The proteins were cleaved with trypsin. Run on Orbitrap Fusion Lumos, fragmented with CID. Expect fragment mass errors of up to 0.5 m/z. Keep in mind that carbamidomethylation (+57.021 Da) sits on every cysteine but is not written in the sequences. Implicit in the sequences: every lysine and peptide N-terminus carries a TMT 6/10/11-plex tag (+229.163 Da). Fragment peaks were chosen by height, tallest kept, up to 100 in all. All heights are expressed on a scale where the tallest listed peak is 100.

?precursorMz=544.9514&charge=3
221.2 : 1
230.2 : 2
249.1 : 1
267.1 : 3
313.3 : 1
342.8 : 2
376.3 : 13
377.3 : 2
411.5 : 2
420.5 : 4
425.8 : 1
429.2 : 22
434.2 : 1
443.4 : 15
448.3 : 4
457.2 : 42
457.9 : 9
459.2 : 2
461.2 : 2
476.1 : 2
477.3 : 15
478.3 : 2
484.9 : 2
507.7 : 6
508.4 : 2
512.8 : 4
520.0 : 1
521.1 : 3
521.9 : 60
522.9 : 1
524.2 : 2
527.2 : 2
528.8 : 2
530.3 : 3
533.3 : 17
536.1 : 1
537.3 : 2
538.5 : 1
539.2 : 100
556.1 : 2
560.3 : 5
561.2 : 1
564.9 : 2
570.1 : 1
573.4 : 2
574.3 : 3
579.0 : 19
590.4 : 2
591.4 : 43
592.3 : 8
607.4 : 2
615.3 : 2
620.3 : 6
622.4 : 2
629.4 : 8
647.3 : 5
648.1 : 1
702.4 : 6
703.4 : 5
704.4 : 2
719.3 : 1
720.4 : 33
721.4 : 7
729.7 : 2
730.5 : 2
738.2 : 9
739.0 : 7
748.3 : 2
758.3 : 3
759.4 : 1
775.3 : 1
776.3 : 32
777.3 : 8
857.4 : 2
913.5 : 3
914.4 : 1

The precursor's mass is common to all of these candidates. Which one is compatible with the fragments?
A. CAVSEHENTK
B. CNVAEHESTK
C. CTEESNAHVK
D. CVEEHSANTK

Choice A, CAVSEHENTK. b and y ions matched: 17 for A, 6 for B, 5 for C and 9 for D.

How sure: 99%
Peak annotations:
376.3: y1
377.3: y1 isotope
429.2: y5^2
457.2: b6^2
461.2: b2
477.3: y2
478.3: y2 isotope
521.9: b7^2
537.3: y7^2
539.2: p-18^3
560.3: b3
561.2: b3 isotope
573.4: y3-18
574.3: y3-17
579.0: b8^2
591.4: y3
592.3: y3 isotope
629.4: b9^2
647.3: b4
648.1: b4 isotope
702.4: y4-18
720.4: y4
721.4: y4 isotope
776.3: b5
777.3: b5 isotope
857.4: y5
913.5: b6
914.4: b6 isotope